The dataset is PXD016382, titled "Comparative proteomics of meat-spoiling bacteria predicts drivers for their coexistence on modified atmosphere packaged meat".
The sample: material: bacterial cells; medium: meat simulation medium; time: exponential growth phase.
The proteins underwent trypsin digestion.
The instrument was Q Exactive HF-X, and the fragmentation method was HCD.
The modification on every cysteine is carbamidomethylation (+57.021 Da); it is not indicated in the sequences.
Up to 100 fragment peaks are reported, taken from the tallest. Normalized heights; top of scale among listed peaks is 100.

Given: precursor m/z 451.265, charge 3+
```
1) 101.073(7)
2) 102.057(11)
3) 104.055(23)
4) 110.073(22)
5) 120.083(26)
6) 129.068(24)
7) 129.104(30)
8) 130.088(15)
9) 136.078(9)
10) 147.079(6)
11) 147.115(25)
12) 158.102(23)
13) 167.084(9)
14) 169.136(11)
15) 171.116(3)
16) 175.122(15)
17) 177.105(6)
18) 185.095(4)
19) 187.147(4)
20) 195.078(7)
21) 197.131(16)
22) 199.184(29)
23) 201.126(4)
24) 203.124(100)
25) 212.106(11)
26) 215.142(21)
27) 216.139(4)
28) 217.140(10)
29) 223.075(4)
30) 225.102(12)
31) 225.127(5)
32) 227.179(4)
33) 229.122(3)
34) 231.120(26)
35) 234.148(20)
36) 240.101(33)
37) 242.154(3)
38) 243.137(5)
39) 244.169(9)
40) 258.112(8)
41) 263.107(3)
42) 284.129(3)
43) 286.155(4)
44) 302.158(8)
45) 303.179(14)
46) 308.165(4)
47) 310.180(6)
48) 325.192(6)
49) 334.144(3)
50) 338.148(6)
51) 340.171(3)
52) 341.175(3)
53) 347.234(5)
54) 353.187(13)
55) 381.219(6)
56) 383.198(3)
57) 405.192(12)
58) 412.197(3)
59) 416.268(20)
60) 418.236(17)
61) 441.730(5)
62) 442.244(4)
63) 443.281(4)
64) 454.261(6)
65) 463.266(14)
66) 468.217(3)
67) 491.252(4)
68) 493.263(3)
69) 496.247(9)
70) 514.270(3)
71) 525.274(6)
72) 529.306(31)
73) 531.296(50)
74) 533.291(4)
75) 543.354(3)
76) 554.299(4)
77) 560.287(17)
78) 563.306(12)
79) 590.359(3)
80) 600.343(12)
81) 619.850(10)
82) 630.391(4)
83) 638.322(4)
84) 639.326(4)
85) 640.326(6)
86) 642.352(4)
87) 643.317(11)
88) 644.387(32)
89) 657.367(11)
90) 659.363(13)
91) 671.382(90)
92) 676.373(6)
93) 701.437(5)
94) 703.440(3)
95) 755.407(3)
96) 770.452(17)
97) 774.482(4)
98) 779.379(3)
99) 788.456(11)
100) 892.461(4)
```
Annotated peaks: y_1 147.115, y_2 234.148, y_3 347.234, y_5 543.354, y_6 630.391, y_8 788.456, y_9^2 463.266, y_11^2 563.306, y_12^2 619.850, b_2 227.179, y_1-18 129.104, y_1-17 130.088, y_2-18 216.139, y_4-17^2 215.142, y_8-18 770.452, y_9-18^2 454.261, y_11-18^2 554.299, a_2 199.184, immonium E 102.057, immonium H 110.073
Top hit: IIAEHSASPVISK
Estimated confidence: almost certain
Other candidates: none in contention
Formula: C60H102N16O19
Theoretical neutral mass: 1350.7507 Da
Explained intensity: 22%
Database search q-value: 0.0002
Observed mass: 1350.773 Da
Residues whose order the peaks leave open: A3-E4, S6-A7, P9-V10